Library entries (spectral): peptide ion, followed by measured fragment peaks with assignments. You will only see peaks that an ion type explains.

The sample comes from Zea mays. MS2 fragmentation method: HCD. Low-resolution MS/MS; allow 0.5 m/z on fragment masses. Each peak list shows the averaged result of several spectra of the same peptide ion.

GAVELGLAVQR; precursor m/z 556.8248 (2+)
175.13	40	y1
228.10	45	b3
385.17	8	y3-17
402.21	22	y3
452.12	9	b5-18
473.25	53	y4
586.33	28	y5
756.42	100	y7
757.41	39	y7+i
885.47	69	y8
886.46	35	y8+i
Certainty: 99%